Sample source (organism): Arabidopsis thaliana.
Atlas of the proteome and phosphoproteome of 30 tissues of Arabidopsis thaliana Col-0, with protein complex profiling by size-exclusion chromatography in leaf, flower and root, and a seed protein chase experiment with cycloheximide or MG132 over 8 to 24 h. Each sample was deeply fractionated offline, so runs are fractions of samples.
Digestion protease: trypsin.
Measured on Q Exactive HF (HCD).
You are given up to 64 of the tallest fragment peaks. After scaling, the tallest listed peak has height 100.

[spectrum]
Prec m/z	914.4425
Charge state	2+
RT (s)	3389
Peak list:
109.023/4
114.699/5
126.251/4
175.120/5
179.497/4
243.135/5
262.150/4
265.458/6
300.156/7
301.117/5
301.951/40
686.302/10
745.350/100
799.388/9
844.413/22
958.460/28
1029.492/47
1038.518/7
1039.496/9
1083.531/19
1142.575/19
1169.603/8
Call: IEGEEQLANVPEQESR
Conf.: 0.99
Error: +3.2 ppm
Share of listed intensity explained: 75%
Cleavages seen: 9 of 15
Source protein: Transcription factor GTE10 (GTE10, Q9FGW9)
Position in protein: 960-975
Protein's organism: Arabidopsis thaliana
Stretches of unproven order: I1-E2, E4-Q6, P11-E14
Fragment matches: [(175.120, "y1"), (262.150, "y2"), (745.350, "y6"), (844.413, "y7"), (958.460, "y8"), (1029.492, "y9"), (1142.575, "y10"), (243.135, "b2"), (300.156, "b3"), (686.302, "b6"), (799.388, "b7"), (1083.531, "b10")]